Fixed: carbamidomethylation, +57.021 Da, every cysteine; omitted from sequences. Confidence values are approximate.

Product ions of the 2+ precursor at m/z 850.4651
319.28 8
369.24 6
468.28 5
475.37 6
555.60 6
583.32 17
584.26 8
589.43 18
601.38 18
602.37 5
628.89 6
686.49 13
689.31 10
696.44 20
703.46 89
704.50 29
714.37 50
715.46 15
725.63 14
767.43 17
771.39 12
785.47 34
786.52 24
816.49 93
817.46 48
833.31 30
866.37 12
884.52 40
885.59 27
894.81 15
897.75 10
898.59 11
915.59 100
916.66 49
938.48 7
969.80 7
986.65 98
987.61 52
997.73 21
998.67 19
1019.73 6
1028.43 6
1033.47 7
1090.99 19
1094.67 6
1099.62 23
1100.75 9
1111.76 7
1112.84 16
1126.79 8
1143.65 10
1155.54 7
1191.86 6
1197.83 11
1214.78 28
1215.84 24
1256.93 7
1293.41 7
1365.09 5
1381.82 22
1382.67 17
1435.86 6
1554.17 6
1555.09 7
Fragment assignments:
319.28: y3 +ATK
475.37: y5 +GV
589.43: y6 +N
703.46: y7 +N
816.49: y8 +I
915.59: y9 +V
986.65: y10 +A
1099.62: y11 +I
1214.78: y12 +D
601.38: b6
714.37: b7 +I
785.47: b8 +A
884.52: b9 +V
997.73: b10 +I
1111.76: b11 +N
1381.82: b14 +NGV
898.59: y9-NH3
369.24: b4-H2O
468.28: b5-H2O
583.32: b6-H2O
696.44: b7-H2O
767.43: b8-H2O
1094.67: b11-NH3
1435.86: b15-NH3
686.49: a7
584.26: b6-H2O isotope
602.37: b6 isotope
704.50: y7 isotope
715.46: b7 isotope
817.46: y8 isotope
885.59: b9 isotope
916.66: y9 isotope
987.61: y10 isotope
1100.75: y11 isotope
1215.84: y12 isotope
1382.67: b14 isotope
Peptide matches:
- ALSDVDIAVINNGVATK (firm)
Mods: none | Monoisotopic mass: 1698.9152 Da | Matched intensity: 78% | Bonds covered: 9 of 16 | Protein: Lipoprotein (NWMN_0428, A0A0H3K722) | Taxon: Staphylococcus aureus | Neutral mass: 1698.916 Da

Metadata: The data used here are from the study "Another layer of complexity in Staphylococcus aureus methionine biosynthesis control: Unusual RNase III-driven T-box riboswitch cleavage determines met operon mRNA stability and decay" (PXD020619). Species of origin: Staphylococcus aureus subsp. aureus str. Newman. Experimental condition: strain: Newman; material: cells; medium: chemically defined medium without methionine; treatment: methionine addition after methionine deprivation; dose: 10 mM methionine. The proteins had been digested by trypsin. Fragment masses are of low resolution, good to about 0.5 m/z.